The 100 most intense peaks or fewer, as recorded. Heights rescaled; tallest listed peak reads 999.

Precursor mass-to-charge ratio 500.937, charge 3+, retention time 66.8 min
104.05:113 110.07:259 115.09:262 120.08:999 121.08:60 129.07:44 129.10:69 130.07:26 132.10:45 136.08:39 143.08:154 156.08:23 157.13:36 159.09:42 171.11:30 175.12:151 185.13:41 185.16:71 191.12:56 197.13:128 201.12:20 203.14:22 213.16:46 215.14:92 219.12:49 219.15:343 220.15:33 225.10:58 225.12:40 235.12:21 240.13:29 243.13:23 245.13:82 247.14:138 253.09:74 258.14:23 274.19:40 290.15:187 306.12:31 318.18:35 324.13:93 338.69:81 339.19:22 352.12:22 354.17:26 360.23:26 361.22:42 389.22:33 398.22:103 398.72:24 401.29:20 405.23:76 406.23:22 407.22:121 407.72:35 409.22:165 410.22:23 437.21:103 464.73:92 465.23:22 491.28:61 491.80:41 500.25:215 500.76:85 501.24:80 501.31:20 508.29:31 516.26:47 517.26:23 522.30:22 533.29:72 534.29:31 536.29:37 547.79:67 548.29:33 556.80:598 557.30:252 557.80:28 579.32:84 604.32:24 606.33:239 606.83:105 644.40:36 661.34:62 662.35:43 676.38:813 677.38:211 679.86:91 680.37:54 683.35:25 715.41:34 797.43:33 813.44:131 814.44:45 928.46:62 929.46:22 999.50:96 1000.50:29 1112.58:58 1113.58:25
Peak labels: 175.12 -> y1 +R, 409.22 -> y3 +FS, 522.30 -> y4 +I, 579.32 -> y5 +G, 676.38 -> y6 +P, 338.69 -> y6++, 813.44 -> y7 +H, 407.22 -> y7++, 928.46 -> y8 +D, 464.73 -> y8++, 999.50 -> y9 +A, 1112.58 -> y10 +L, 556.80 -> y10++, 606.33 -> y11++ +V, 679.86 -> y12++ +F, 143.08 -> b2 +AA, 290.15 -> b3 +F, 389.22 -> b4 +V, 245.13 -> y2-NH3, 398.22 -> y7-H2O++, 547.79 -> y10-H2O++, 115.09 -> a2, 361.22 -> a4, 157.13 -> internal LA-CO, 171.11 -> internal GI, 185.13 -> internal LA, 185.16 -> internal VL-CO, 213.16 -> internal VL, 219.15 -> internal FV-CO, 225.10 -> internal DH-CO, 235.12 -> internal HP, 247.14 -> internal FV, 253.09 -> internal DH, 318.18 -> internal AFV, 324.13 -> internal ADH, 360.23 -> internal FVL, 405.23 -> internal HPGI, 437.21 -> internal LADH, 110.07 -> immonium H, 120.08 -> immonium F, 121.08 -> immonium F isotope, 220.15 -> internal FV-CO isotope, 339.19 -> y6++ isotope, 398.72 -> y7-H2O++ isotope, 406.23 -> internal HPGI isotope, 407.72 -> y7++ isotope, 410.22 -> y3 isotope, 465.23 -> y8++ isotope, 548.29 -> y10-H2O++ isotope, 557.30 -> y10++ isotope, 557.80 -> y10++ 2nd isotope, 606.83 -> y11++ isotope, 677.38 -> y6 isotope, 680.37 -> y12++ isotope, 814.44 -> y7 isotope, 929.46 -> y8 isotope, 1000.50 -> y9 isotope, 1113.58 -> y10 isotope
First choice: AAFVLADHPGIFSR, confident
Monoisotopic mass: 1499.7885 Da | Bond coverage: 11 of 13 | From protein: Bifunctional uridylyltransferase/uridylyl-removing enzyme (glnD, A1B928) | Organism: Paracoccus denitrificans | Order not shown by the fragments: F12-S13

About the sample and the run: Species of origin: Paracoccus denitrificans SD1. Sample details: material: cells. The protease used was trypsin. Instrument and fragmentation method: Orbitrap Exploris 480, HCD.